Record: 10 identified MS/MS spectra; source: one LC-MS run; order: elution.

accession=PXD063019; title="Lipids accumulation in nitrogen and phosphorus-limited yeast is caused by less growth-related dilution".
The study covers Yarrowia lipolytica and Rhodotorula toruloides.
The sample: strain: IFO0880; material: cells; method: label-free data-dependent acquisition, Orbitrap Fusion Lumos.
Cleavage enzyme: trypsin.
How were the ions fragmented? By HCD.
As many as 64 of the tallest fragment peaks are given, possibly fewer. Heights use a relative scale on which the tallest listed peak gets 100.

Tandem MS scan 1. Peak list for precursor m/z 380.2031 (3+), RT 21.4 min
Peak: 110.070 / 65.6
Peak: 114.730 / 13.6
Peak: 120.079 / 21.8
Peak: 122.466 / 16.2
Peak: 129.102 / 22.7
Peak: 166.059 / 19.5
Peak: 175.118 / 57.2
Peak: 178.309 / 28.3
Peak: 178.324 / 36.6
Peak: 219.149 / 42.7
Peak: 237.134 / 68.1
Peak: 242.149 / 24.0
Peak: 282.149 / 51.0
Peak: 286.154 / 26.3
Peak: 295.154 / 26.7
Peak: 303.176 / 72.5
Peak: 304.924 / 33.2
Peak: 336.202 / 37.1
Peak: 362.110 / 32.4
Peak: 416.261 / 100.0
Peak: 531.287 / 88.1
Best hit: VHVSNADLQR
Confidence in the match: 99%
Alternative assignments: none
Annotation:
immonium H: 110.070
y1: 175.118
b2: 237.134
internal-LQ: 242.149
y2: 303.176
b3: 336.202
y3: 416.261
y4: 531.287

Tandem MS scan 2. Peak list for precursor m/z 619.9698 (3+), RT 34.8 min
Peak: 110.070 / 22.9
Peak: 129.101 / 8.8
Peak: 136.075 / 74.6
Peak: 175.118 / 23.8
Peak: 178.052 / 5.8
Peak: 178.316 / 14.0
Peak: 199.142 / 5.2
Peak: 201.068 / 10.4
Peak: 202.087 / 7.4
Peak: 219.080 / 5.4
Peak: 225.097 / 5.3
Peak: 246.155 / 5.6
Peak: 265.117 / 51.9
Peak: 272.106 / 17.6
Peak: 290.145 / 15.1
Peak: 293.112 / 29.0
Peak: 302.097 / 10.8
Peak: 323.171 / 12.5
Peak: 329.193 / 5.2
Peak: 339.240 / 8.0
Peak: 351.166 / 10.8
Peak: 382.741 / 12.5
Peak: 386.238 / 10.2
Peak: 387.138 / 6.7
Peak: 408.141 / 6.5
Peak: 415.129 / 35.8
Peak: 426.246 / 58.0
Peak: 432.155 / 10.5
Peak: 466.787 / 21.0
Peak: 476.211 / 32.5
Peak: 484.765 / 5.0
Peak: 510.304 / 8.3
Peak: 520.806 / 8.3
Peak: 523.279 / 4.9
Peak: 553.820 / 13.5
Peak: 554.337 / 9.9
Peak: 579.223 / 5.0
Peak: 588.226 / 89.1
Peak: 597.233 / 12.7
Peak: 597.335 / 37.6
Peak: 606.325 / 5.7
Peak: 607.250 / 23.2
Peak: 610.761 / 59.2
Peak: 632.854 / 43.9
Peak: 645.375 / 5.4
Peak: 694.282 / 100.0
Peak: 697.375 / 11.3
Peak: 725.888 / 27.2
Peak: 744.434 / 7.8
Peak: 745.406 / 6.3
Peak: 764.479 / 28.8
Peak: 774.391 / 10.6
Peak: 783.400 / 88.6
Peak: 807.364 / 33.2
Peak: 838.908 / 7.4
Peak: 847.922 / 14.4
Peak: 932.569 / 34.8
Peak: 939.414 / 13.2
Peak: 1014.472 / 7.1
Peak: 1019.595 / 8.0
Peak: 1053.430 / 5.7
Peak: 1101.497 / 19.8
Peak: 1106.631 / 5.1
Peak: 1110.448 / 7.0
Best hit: YEDGEASSSPAPIKPPGR
Confidence in the match: 99%
Alternative assignments: none
Annotation:
immonium Y: 136.075
y1: 175.118
a2: 265.117
b2: 293.112
internal-EDG: 302.097
y3: 329.193
internal-PIK: 339.240
y7 2+: 382.741
b3: 408.141
y4: 426.246
y9 2+: 466.787
y10 2+: 510.304
y11 2+: 553.820
y5: 554.337
y12 2+: 597.335
y13 2+: 632.854
y14 2+: 697.375
y15 2+: 725.888
y7: 764.479
y16-H2O 2+: 774.391
y16 2+: 783.400
y17-H2O 2+: 838.908
y17 2+: 847.922
y9: 932.569
y10: 1019.595
y11: 1106.631

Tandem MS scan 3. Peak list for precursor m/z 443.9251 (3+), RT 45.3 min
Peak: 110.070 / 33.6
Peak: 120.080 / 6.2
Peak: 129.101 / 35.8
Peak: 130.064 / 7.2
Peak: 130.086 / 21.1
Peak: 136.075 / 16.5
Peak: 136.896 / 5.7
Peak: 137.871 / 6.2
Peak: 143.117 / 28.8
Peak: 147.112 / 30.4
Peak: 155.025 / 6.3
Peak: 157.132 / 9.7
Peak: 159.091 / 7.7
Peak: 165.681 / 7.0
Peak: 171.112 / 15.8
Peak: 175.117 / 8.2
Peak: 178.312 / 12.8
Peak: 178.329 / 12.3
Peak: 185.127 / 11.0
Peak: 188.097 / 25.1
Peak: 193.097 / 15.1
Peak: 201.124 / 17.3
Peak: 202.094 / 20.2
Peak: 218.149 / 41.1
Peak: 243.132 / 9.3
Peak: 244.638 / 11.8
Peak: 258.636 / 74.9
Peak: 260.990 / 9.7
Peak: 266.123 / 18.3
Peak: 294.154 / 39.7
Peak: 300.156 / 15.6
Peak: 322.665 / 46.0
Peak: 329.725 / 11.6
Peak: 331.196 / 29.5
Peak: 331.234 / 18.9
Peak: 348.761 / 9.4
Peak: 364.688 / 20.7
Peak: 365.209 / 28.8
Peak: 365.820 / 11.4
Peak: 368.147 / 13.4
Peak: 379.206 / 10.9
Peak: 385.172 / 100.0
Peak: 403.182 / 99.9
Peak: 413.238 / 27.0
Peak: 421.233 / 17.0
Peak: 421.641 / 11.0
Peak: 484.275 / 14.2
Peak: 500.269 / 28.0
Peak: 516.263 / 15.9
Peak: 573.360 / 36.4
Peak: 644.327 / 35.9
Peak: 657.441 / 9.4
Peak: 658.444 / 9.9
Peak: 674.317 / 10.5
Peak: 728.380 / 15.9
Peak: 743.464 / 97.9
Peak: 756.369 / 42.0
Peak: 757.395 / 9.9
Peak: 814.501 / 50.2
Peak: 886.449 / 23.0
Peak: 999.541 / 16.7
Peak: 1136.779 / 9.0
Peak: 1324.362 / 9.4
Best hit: HQHLAGIELIAK
Confidence in the match: 99%
Alternative assignments: none
Annotation:
immonium H: 110.070
y1-H2O: 129.101
y1-NH3: 130.086
internal-GI-CO: 143.117
y1: 147.112
internal-LA-CO: 157.132
internal-GI: 171.112
internal-LA: 185.127
y2-NH3: 201.124
b3 2+: 202.094
y2: 218.149
internal-IE: 243.132
b4 2+: 258.636
b2: 266.123
b5 2+: 294.154
internal-GIE: 300.156
b6 2+: 322.665
y3: 331.234
b7 2+: 379.206
b3-H2O: 385.172
b3: 403.182
internal-GIEL: 413.238
b9 2+: 500.269
b4: 516.263
y5: 573.360
b6: 644.327
y7: 743.464
y8: 814.501
b8: 886.449
b9: 999.541

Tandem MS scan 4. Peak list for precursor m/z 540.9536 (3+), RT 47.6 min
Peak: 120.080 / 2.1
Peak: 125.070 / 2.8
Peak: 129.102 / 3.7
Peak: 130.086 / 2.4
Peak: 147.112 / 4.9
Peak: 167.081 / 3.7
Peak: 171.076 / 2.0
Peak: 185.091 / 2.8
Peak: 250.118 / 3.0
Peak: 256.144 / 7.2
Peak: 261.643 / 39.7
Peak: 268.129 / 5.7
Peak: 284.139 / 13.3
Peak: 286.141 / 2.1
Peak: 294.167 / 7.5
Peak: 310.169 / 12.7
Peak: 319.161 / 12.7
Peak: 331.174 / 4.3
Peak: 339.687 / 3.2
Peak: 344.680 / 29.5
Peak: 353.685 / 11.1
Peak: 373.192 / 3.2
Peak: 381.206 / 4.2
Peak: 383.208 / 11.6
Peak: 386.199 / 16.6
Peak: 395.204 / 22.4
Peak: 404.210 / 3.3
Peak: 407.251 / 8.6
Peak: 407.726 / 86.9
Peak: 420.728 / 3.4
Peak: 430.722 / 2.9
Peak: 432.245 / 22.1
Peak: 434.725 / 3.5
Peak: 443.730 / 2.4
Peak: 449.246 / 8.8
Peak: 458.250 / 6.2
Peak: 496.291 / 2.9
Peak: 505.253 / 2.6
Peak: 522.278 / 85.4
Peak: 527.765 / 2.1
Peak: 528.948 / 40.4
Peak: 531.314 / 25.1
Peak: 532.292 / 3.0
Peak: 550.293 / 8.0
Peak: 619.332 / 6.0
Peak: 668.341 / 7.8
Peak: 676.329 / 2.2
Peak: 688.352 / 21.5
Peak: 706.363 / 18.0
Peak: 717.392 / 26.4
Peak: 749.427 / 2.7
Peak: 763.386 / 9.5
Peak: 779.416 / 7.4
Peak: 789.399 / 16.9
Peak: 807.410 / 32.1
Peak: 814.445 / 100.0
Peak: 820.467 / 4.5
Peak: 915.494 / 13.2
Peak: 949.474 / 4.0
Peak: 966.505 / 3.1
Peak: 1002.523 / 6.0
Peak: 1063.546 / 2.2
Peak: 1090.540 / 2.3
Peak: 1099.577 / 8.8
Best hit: RHLDPSTPWVIGDK
Confidence in the match: 99%
Alternative assignments: none
Annotation:
y1-H2O: 129.102
y1-NH3: 130.086
y1: 147.112
internal-PS-H2O: 167.081
internal-PS: 185.091
internal-PW-CO: 256.144
b4 2+: 261.643
internal-PST-H2O: 268.129
internal-PW: 284.139
internal-PST: 286.141
b2: 294.167
b5 2+: 310.169
y3: 319.161
b6-H2O 2+: 344.680
b6 2+: 353.685
internal-PWV: 383.208
b7-H2O 2+: 395.204
b7 2+: 404.210
b3: 407.251
y7 2+: 407.726
y4: 432.245
b8-H2O 2+: 443.730
y8-H2O 2+: 449.246
y8 2+: 458.250
internal-PWVI: 496.291
b4-NH3: 505.253
b4: 522.278
y5: 531.314
y10 2+: 550.293
b5: 619.332
internal-PSTPWV: 668.341
b6-H2O: 688.352
b6: 706.363
y6: 717.392
a7: 779.416
b7-H2O: 789.399
b7: 807.410
y7: 814.445
y8: 915.494
y9: 1002.523
b9: 1090.540
y10: 1099.577

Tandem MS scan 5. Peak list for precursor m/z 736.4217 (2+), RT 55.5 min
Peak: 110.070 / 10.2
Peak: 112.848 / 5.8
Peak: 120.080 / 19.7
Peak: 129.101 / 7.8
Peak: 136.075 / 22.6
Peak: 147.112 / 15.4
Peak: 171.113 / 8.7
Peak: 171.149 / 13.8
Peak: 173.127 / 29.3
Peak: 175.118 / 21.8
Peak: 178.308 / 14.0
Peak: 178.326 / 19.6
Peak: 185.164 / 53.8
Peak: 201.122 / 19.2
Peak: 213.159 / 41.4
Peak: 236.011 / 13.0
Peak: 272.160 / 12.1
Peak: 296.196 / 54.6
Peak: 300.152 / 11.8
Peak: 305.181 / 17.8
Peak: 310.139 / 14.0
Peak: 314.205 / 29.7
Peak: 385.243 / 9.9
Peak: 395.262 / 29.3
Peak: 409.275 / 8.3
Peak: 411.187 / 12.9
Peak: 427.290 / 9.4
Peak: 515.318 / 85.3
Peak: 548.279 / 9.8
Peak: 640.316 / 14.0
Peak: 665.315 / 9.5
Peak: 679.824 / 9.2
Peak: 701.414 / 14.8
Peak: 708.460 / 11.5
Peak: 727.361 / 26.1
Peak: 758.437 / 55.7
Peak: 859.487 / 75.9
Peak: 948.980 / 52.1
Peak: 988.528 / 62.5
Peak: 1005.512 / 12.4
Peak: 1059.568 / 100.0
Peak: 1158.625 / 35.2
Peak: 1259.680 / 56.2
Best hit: VITVAETGSVPLSAK
Confidence in the match: 99%
Alternative assignments: none
Annotation:
y1-H2O: 129.101
y1: 147.112
internal-VA: 171.113
a2: 185.164
y2-NH3: 201.122
b2: 213.159
internal-TVA: 272.160
b3-H2O: 296.196
internal-VAE: 300.152
y3: 305.181
b3: 314.205
internal-ITVA: 385.243
b4-H2O: 395.262
y5: 515.318
y7: 701.414
y8: 758.437
y9: 859.487
y10: 988.528
y11: 1059.568
y12: 1158.625
y13: 1259.680

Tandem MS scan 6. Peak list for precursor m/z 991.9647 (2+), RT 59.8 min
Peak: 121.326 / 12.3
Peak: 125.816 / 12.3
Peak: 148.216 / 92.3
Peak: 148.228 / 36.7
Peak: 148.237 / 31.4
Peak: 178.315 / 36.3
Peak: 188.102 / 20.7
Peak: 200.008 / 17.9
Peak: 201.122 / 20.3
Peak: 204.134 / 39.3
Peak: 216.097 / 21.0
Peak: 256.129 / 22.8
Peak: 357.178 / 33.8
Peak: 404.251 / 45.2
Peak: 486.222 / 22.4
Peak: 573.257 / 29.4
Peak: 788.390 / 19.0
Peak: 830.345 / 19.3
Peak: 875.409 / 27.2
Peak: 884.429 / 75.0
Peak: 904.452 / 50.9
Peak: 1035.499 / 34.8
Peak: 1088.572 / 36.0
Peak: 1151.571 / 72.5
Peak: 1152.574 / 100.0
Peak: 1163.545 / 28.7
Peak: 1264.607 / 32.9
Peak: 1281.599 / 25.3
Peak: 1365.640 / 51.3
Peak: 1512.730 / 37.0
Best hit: NTPASFTTQMGEGTWVQK
Confidence in the match: 90%
Alternative assignments: none
Annotation:
a2: 188.102
b2: 216.097
internal-PAS: 256.129
internal-TPAS: 357.178
y16-H2O 2+: 875.409
y16 2+: 884.429
y8: 904.452
y9: 1035.499
y10: 1163.545
y11: 1264.607
y12: 1365.640
y13: 1512.730

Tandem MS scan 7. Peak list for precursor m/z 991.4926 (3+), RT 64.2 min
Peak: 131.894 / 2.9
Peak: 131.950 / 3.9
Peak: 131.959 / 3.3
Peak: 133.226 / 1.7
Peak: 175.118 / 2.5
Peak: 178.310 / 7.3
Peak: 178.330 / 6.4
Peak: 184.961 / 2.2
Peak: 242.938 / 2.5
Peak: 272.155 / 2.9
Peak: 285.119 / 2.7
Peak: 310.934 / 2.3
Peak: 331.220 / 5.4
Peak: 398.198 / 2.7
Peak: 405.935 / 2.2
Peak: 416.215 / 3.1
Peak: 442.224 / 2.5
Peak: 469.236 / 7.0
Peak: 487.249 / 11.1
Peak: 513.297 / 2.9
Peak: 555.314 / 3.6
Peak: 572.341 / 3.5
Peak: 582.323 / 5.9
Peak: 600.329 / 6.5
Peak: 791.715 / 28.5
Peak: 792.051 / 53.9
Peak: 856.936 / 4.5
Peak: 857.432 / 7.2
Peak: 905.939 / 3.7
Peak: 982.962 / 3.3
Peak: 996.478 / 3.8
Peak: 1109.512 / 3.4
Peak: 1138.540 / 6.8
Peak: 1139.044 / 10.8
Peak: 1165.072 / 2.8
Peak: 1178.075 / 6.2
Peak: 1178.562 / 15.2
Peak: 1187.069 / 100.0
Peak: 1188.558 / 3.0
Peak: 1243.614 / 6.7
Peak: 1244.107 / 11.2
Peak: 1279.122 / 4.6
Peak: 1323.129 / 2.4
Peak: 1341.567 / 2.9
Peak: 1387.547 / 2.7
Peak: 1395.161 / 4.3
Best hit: LASGSALPPTSYDTGIPSLAAGEAGANGDRR
Confidence in the match: 90%
Alternative assignments: none
Annotation:
y1: 175.118
b3: 272.155
y2: 331.220
b5-H2O: 398.198
b5: 416.215
b6-H2O: 469.236
b6: 487.249
a7: 572.341
b7-H2O: 582.323
b7: 600.329
y18 2+: 856.936
y18 2+ isotope: 857.432
y19-NH3 2+: 905.939
y23 2+: 1138.540
y23 2+ isotope: 1139.044
y24-H2O 2+: 1178.075
y24-NH3 2+: 1178.562
y24 2+: 1187.069
y25 2+: 1243.614
y25 2+ isotope: 1244.107
y26 2+: 1279.122

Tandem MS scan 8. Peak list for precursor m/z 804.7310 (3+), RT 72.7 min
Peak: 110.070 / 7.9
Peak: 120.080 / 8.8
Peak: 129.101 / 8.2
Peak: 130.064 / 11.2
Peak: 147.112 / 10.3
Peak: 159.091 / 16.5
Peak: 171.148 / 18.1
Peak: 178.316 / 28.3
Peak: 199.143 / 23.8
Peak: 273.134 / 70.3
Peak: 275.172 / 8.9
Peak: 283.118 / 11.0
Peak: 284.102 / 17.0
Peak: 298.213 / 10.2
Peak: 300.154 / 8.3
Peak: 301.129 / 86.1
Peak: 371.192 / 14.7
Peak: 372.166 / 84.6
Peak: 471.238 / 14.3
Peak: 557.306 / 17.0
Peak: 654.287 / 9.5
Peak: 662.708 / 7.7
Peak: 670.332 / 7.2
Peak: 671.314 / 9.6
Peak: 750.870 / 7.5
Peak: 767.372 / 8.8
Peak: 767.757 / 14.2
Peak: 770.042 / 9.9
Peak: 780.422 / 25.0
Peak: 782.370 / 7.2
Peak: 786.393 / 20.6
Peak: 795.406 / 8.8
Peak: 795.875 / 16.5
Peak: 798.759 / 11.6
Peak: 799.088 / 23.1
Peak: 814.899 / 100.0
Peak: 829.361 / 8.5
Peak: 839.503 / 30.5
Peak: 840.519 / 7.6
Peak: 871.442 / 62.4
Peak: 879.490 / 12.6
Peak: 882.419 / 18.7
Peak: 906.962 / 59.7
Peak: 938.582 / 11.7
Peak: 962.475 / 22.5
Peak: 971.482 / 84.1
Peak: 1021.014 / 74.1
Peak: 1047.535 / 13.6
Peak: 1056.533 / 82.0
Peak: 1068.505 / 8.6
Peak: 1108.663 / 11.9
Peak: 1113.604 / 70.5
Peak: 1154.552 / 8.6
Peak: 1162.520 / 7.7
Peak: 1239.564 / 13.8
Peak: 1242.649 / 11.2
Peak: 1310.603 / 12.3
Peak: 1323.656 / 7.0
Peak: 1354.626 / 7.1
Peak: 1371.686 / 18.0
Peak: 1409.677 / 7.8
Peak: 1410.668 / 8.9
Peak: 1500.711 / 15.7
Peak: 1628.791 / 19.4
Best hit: NWAVEALGAEEEPHVSSAFLQK
Confidence in the match: 99%
Alternative assignments: none
Annotation:
immonium H: 110.070
immonium F: 120.080
y1-H2O: 129.101
y1: 147.112
immonium W: 159.091
a2: 273.134
y2: 275.172
b2-H2O: 283.118
b2-NH3: 284.102
internal-AVE: 300.154
b2: 301.129
internal-AVEA: 371.192
b3: 372.166
b4: 471.238
y10 2+: 557.306
b6-NH3: 654.287
b6: 671.314
y13 2+: 750.870
b7-NH3: 767.372
y7: 780.422
y14 2+: 786.393
y15 2+: 814.899
y16 2+: 871.442
y8: 879.490
y17 2+: 906.962
y18-H2O 2+: 962.475
y18 2+: 971.482
y19 2+: 1021.014
y20-H2O 2+: 1047.535
y20 2+: 1056.533
y10: 1113.604
y11: 1242.649
y12: 1371.686
y15: 1628.791

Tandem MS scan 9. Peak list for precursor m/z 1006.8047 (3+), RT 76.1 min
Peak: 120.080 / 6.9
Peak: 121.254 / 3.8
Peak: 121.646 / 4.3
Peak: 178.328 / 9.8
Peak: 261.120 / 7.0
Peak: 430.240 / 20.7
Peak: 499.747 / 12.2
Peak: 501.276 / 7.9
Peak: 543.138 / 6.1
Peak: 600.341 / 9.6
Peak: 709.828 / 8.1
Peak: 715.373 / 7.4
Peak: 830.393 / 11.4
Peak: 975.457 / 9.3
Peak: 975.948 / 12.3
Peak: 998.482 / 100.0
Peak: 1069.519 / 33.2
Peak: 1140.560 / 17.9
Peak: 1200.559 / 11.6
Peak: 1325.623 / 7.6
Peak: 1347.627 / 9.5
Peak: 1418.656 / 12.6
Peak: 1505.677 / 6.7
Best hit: EGTDSVLHDVFFASTSGQAAPADDVAPSAR
Confidence in the match: 90%
Alternative assignments: none
Annotation:
immonium F: 120.080
y4: 430.240
y10 2+: 499.747
y5: 501.276
y6: 600.341
b13 2+: 709.828
y7: 715.373
y8: 830.393
b19 2+: 975.457
y10: 998.482
y11: 1069.519
y12: 1140.560
b11: 1200.559
y14: 1325.623
b12: 1347.627
b13: 1418.656
b14: 1505.677

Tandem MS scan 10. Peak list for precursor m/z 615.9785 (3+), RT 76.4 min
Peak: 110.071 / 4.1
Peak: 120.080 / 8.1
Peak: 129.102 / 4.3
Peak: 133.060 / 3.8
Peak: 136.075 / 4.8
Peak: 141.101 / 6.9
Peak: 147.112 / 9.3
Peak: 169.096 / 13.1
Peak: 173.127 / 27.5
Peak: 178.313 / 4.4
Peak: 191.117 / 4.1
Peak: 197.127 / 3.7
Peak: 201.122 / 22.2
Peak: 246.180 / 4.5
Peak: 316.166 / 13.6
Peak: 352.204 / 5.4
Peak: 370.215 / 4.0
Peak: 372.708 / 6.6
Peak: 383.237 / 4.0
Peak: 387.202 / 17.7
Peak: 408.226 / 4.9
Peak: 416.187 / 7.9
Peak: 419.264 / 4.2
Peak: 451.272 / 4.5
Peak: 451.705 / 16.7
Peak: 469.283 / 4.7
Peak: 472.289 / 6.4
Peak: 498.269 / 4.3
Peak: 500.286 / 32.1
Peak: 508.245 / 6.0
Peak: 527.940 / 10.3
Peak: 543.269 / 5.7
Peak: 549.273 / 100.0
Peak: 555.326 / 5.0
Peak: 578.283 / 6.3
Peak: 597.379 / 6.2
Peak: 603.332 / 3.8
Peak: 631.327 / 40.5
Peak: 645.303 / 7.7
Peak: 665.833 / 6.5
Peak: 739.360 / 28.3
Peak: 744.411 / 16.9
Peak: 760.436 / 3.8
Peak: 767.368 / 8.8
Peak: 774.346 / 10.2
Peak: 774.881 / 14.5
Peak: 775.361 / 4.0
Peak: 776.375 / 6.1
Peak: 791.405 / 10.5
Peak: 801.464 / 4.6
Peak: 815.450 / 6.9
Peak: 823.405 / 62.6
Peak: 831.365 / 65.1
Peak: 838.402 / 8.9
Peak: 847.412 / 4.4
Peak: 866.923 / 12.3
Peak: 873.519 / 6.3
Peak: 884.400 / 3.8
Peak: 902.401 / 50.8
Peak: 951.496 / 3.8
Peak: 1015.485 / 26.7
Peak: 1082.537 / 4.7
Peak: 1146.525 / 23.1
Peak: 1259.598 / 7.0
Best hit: LSPAFALMLAGEM[Oxidation]DHVK
Confidence in the match: 99%
Alternative assignments: none
Annotation:
immonium H: 110.071
immonium F: 120.080
y1-H2O: 129.102
internal-PA-CO: 141.101
y1: 147.112
internal-PA: 169.096
a2: 173.127
b2: 201.122
y2: 246.180
internal-PAF: 316.166
y3: 383.237
internal-PAFA: 387.202
y7 2+: 416.187
y8 2+: 451.705
y4: 498.269
internal-PAFAL: 500.286
y9 2+: 508.245
y15 3+: 549.273
y16 3+: 578.283
internal-PAFALM: 631.327
y5: 645.303
y12 2+: 665.833
y13 2+: 739.360
y7-CH4SO: 767.368
y6: 774.346
y14 2+: 774.881
y15-CH4SO 2+: 791.405
y15 2+: 823.405
y7: 831.365
y8-CH4SO: 838.402
y16 2+: 866.923
y8-H2O: 884.400
y8: 902.401
y9: 1015.485
y10: 1146.525
y11: 1259.598